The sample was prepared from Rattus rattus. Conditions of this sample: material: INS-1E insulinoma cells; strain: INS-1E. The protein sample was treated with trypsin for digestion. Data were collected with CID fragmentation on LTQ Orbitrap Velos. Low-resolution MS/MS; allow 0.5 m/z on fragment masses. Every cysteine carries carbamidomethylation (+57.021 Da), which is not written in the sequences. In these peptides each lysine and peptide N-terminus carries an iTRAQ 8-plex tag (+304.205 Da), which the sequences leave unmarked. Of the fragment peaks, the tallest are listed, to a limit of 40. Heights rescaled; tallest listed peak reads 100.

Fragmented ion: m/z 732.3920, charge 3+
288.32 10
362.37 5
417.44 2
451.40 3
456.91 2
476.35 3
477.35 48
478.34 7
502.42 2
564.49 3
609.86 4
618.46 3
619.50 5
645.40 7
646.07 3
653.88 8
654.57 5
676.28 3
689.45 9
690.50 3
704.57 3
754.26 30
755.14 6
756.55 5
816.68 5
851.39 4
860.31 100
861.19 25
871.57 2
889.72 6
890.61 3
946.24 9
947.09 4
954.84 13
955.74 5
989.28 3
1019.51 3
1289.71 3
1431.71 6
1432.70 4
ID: GDPDTVPPAERPLEELR
Confidence: 0.99
Competing matches: none in contention
Elemental formula: C88[13C]7H155N26[15N]O32
Cleavages seen: 8 of 16
Source protein: Reticulon-2 (Rtn2, Q6WN19)
Protein positions: 125-141
Precursor neutral mass: 2194.154 Da
Ions assigned:
288.32,y2+
362.37,b1+
417.44,y3+
456.91,y7++
477.35,b2+
478.34,b2+ iso1
653.88,y11++
689.45,b4+
690.50,b4+ iso1
754.26,y13++
756.55,y6+
816.68,b13-H2O++
860.31,y15++
871.57,b6-H2O+
946.24,b15-NH3++
954.84,b15++